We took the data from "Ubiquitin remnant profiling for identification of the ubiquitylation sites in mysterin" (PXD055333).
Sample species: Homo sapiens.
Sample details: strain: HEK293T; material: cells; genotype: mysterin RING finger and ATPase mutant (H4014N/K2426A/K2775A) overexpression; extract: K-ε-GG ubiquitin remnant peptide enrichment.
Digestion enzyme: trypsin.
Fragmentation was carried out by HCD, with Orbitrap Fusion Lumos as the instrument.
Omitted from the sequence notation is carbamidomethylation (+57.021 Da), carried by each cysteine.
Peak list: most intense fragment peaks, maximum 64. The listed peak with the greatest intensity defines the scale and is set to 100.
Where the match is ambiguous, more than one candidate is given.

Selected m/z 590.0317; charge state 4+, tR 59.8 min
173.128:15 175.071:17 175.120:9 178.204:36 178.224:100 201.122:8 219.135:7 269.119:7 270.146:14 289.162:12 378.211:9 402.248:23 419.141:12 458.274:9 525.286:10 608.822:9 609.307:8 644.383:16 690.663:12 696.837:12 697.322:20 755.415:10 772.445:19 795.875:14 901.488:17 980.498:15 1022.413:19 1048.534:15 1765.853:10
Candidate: SSLVDEHPEDAEFEQK(gg)INR
Match confidence: confident
Calculated mass: 2356.0931 Da | Precursor mass error: +1.9 ppm | Share of listed intensity explained: 33% | Taxon: Homo sapiens | Neutral mass: 2356.098 Da | Order not shown by the fragments: V4-F13
Peak assignments:
173.128 15 ?
175.071 17 b2+
175.120 9 y1+
178.204 36 ?
178.224 100 ?
201.122 8 ?
219.135 7 ?
269.119 7 ?
270.146 14 b3-H2O+
289.162 12 y2+
378.211 9 y5-NH3++
402.248 23 y3+
419.141 12 ?
458.274 9 ?
525.286 10 ?
608.822 9 ?
609.307 8 ?
644.383 16 y4+
690.663 12 y16+++
696.837 12 ?
697.322 20 ?
755.415 10 y5-NH3+
772.445 19 y5+
795.875 14 ?
901.488 17 y6+
980.498 15 ?
1022.413 19 ?
1048.534 15 ?
1765.853 10 ?